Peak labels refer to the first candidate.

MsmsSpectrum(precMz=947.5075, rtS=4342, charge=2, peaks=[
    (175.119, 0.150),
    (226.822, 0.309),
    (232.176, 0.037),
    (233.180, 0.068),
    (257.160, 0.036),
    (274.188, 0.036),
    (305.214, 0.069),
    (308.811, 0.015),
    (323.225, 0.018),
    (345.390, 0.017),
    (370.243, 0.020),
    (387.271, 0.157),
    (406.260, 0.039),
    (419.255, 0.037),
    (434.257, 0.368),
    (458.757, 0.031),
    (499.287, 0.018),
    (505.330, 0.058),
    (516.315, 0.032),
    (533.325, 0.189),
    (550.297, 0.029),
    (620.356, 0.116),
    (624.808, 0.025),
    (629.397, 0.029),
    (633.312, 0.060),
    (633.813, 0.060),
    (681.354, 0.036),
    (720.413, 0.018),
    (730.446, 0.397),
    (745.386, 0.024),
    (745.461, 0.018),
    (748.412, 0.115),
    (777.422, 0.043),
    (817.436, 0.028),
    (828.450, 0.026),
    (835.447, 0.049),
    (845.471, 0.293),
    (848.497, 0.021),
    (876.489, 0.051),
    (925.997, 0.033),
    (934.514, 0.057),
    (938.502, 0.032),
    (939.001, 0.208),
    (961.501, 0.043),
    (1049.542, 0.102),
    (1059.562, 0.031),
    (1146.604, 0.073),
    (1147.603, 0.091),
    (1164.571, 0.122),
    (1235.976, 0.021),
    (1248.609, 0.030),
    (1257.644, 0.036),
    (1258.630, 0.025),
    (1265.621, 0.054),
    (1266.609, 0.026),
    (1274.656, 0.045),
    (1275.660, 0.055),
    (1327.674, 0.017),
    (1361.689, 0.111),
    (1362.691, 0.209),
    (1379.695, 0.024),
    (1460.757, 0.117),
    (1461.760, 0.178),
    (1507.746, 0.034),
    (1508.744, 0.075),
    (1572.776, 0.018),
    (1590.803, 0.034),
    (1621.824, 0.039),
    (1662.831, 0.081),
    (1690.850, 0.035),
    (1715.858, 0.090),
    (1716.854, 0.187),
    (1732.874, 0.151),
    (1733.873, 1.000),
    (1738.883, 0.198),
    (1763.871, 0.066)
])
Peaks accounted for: {"730.45": "y6", "434.26": "b1", "845.47": "y7", "939.00": "p-NH3²⁺", "533.33": "b2", "1461.76": "y13 M+1", "387.27": "y3", "175.12": "y1", "1164.57": "b8", "1460.76": "y13", "620.36": "b3", "748.41": "b4", "1361.69": "y12", "1049.54": "b7", "1147.60": "y10 M+1", "1146.60": "y10", "305.21": "whole tag", "505.33": "a2", "934.51": "b6", "1275.66": "y11 M+1", "1265.62": "b9", "835.45": "b5", "1274.66": "y11", "406.26": "a1", "681.35": "y12²⁺", "257.16": "y2-NH3", "274.19": "y2", "1507.75": "b11", "938.50": "p-H2O²⁺", "516.32": "y4", "1059.56": "y9", "629.40": "y5", "817.44": "b5-H2O", "828.45": "y7-NH3", "370.24": "y3-NH3", "499.29": "y4-NH3"}
Best candidate: [TMTpro]-EVSQSVDDTIELVR
Match probability: 0.99
Mods: a TMTpro tag on the N-terminus | Monoisotopic mass: 1893.0016 Da | Error: -0.6 ppm | Bonds covered: 13 of 13 | Precursor neutral mass: 1893.000 Da

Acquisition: Digested with trypsin. Run on Orbitrap Fusion Lumos.